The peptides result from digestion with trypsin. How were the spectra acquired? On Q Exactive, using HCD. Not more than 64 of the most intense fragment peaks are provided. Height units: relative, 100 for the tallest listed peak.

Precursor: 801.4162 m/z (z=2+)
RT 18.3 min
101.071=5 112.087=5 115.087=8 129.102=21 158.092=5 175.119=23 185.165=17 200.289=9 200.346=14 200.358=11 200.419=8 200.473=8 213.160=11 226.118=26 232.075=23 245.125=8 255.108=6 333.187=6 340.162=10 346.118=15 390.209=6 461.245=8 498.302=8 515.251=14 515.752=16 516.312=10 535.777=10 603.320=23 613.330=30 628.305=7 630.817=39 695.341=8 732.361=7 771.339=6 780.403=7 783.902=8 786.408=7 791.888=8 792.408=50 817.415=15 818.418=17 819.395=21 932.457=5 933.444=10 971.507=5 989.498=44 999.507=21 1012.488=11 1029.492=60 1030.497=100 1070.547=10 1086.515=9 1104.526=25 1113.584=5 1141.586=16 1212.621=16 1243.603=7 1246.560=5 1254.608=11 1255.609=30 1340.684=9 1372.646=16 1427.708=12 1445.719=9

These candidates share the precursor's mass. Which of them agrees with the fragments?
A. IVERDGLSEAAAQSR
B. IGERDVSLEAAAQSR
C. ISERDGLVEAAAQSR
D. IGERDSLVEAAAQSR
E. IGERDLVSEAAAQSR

A (IVERDGLSEAAAQSR). b and y ions matched: 20 for A, 12 for B, 12 for C, 12 for D and 13 for E.

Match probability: 99%
Ions assigned: 101.071 -> imm. Q | 112.087 -> imm. R-NH3 | 158.092 -> y1-NH3 | 175.119 -> y1 | 185.165 -> a2 | 213.160 -> b2 | 245.125 -> y2-NH3 | 390.209 -> y3 | 461.245 -> y4 | 498.302 -> b4 | 515.251 -> y5-NH3 | 535.777 -> b10^2 | 603.320 -> y6 | 613.330 -> b5 | 630.817 -> y12^2 | 695.341 -> y13^2 | 732.361 -> y7 | 792.408 -> parent-H2O^2 | 819.395 -> y8 | 989.498 -> y10 | 999.507 -> b9 | 1070.547 -> b10 | 1086.515 -> y11-H2O | 1104.526 -> y11 | 1113.584 -> a11 | 1141.586 -> b11 | 1212.621 -> b12 | 1243.603 -> y12-NH3 | 1340.684 -> b13 | 1372.646 -> y13-NH3 | 1427.708 -> b14